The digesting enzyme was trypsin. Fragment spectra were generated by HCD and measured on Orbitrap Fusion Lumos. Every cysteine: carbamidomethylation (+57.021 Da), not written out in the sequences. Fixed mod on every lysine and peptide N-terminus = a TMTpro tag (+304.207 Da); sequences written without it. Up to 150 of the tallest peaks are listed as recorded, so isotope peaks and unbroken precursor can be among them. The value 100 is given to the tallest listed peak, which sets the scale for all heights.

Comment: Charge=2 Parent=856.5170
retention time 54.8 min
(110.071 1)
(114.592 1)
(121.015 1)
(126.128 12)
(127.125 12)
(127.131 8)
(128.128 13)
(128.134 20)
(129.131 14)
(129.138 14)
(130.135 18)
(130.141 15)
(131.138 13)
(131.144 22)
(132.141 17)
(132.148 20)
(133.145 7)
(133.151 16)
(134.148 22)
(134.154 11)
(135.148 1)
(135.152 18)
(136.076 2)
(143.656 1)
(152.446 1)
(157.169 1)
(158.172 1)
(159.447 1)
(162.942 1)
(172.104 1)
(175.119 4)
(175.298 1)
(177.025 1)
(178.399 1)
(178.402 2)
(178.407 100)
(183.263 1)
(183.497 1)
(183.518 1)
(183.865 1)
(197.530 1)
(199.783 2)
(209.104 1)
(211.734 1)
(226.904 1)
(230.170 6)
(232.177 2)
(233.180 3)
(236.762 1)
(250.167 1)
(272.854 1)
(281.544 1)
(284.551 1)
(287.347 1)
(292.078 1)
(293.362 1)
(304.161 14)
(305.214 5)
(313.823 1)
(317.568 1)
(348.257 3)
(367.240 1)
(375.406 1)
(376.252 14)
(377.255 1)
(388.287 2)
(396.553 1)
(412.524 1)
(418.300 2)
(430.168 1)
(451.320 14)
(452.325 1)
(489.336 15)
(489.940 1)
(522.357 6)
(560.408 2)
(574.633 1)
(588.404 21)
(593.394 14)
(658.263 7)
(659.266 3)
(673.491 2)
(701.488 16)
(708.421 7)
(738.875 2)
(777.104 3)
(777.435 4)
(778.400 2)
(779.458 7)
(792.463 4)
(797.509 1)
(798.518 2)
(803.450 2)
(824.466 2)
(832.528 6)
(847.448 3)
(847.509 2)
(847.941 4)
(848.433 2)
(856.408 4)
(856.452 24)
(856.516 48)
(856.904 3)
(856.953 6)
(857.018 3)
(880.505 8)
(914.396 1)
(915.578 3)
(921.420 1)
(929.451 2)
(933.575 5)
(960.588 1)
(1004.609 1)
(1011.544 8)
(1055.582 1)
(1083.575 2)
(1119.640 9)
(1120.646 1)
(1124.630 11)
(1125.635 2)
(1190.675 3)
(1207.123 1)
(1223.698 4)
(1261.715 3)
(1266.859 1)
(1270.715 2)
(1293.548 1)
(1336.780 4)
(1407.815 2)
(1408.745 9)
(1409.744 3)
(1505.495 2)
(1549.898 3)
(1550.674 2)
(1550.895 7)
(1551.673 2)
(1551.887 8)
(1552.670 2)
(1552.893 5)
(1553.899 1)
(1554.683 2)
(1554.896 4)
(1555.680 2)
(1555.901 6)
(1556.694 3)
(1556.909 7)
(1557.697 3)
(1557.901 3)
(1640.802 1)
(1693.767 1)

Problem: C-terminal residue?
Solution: Lysine, K.

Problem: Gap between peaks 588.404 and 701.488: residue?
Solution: Taking the difference yields 113.084, in agreement with leucine or isoleucine (L/I), residue mass 113.084.

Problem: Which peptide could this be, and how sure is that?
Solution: AIVLFNPDSK
ID confidence: 95%
Lower-ranked matches: none in contention

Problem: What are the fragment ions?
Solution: parent^2 (856.516), reporter (131.144), reporter (134.148), b3 (588.404), reporter (132.148), reporter (128.134), reporter (130.135), reporter (135.152), reporter (132.141), reporter (133.151), b4 (701.488), reporter (130.141), b2 (489.336), reporter (129.138), reporter (129.131), y1 (451.320), b1 (376.252), reporter (128.128), reporter (131.138), reporter (127.125), reporter (126.128), reporter (134.154), y7 (1124.630), reporter (127.131), y6 (1011.544), reporter (133.145), intact tag (305.214), y8 (1223.698), y9 (1336.780), b9 (1261.715), a1 (348.257), y5-NH3 (847.448), parent^2 isotope (857.018), a3 (560.408), parent-H2O^2 (847.509), y7 isotope (1125.635), a4 (673.491), reporter (135.148), b1 isotope (377.255), y1 isotope (452.325)

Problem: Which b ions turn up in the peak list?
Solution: b1, b2, b3, b4 and b9.

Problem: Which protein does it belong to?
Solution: Retinoic acid receptor RXR-alpha (RXRA, P19793), residues 372 to 381.